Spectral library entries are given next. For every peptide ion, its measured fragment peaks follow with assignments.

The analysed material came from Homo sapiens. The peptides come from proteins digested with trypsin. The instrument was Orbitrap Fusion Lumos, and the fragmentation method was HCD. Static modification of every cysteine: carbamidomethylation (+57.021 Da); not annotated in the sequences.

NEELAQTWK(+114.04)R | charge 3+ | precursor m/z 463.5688
129.102 | 881
149.045 | 776
153.743 | 609
159.092 | 1461 immonium W
167.055 | 619
175.119 | 2725 y(1)
178.208 | 2822
178.228 | 1858
183.077 | 632
185.055 | 905
199.070 | 844
200.102 | 648
215.139 | 1864
216.098 | 1853 a(2)
227.068 | 644 b(2)-NH3
233.162 | 858
243.134 | 676
244.093 | 2209 b(2)
274.118 | 676
303.217 | 682
339.082 | 1536
341.019 | 1558
342.018 | 3445
343.015 | 2115
351.195 | 942
355.124 | 781 b(3)-H2O
359.029 | 4607
360.029 | 8599
361.027 | 6851
371.194 | 726
373.135 | 1866 b(3)
382.162 | 1583
407.720 | 1029 y(5)-H2O 2+
408.216 | 873 y(5)-NH3 2+
417.258 | 2854 y(2)
430.090 | 10000
431.088 | 6626
434.726 | 1179
435.222 | 821
446.120 | 1477
486.221 | 893 b(4)
603.337 | 3237 y(3)
647.361 | 974
704.384 | 6919 y(4)
815.416 | 989 y(5)-NH3
832.442 | 1393 y(5)
903.485 | 1796 y(6)
1050.717 | 925
Confidence in the match: 0.99

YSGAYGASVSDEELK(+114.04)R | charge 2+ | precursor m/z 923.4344
156.790 | 1490
159.955 | 1516
168.749 | 1501
178.205 | 3306
178.225 | 9409
221.321 | 1438
295.792 | 1532
304.057 | 1479
308.124 | 1846 b(3)
311.054 | 1688
351.165 | 2195 a(4)
379.162 | 2566 b(4)
536.417 | 1719
788.432 | 2566 y(5)
845.472 | 1821
903.450 | 2610 y(6)
990.487 | 10000 y(7)
1089.564 | 3845 y(8)
1093.695 | 1819
1176.587 | 9946 y(9)
1247.609 | 3438 y(10)
1304.650 | 8853 y(11)
1467.708 | 5605 y(12)
Confidence in the match: 0.99

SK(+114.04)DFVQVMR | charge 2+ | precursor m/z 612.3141
119.081 | 1370
129.102 | 1094
175.119 | 1591 y(1)
178.220 | 8252
223.746 | 1130
230.113 | 2365
271.139 | 1709
306.160 | 1350 y(2)
328.963 | 1134
355.070 | 3328
357.068 | 4351
405.228 | 1597 y(3)
505.240 | 1189 internal K(+114.04)DF
509.455 | 1233
533.281 | 1672 y(4)
603.306 | 1080 precursor-H2O 2+
632.352 | 1917 y(5)
691.329 | 1459 b(5)
706.455 | 1138
779.426 | 2852 y(6)
807.459 | 1307
894.449 | 10000 y(7)
993.557 | 2434
994.544 | 1962
Confidence in the match: 0.99